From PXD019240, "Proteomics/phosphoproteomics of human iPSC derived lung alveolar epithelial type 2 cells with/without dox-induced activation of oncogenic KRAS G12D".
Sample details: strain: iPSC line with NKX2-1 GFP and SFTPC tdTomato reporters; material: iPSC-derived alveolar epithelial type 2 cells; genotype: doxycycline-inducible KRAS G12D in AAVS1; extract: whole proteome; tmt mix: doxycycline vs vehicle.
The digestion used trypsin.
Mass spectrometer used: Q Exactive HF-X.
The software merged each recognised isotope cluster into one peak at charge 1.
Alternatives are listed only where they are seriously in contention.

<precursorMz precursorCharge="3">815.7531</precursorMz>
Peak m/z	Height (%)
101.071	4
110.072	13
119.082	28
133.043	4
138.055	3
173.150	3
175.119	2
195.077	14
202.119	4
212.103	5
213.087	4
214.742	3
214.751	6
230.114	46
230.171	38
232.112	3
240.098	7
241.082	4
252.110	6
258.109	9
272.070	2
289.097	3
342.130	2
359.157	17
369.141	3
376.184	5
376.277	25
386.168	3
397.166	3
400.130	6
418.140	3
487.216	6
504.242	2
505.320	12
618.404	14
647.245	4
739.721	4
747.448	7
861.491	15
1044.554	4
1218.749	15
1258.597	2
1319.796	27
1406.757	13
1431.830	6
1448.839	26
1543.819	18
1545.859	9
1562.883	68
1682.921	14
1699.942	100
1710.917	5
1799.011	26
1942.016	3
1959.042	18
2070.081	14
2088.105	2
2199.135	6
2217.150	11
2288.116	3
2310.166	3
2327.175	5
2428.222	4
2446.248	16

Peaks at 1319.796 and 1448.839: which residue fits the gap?
Gap 129.043: glutamate (E), residue mass 129.043.

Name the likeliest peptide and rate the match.
TQEQC(cam)VHNETK(tmt)NELEK(tmt) (confidence 99%)

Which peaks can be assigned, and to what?
101.071 → immonium Q
110.072 → immonium H
133.043 → immonium C(cam)
202.119 → a2
212.103 → b2-H2O
213.087 → b2-NH3
230.114 → b2
230.171 → tag ion
240.098 → int QE-H2O
252.110 → int HN
258.109 → int QE
289.097 → int QC(cam)
342.130 → b3-NH3
359.157 → b3
376.277 → y1
386.168 → int QEQ
397.166 → int C(cam)VH
400.130 → int EQC(cam)-H2O
418.140 → int EQC(cam)
487.216 → b4
505.320 → y2
618.404 → y3
647.245 → b5
747.448 → y4
861.491 → y5
1218.749 → y6
1319.796 → y7
1448.839 → y8
1545.859 → y9-NH3
1562.883 → y9
1682.921 → y10-NH3
1699.942 → y10
1799.011 → y11
1942.016 → y12-NH3
1959.042 → y12
2070.081 → y13-NH3
2199.135 → y14-NH3
2327.175 → y15-NH3

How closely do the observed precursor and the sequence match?
The expected m/z is 815.7530, making the error +0.1 ppm.

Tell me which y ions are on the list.
y1, y2, y3, y4, y5, y6, y7, y8, y9, y10, y11 and y12.

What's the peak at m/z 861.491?
m/z: 861.491 | Ion: y5 | Description: the last 5 residues (NELEK), charge 1+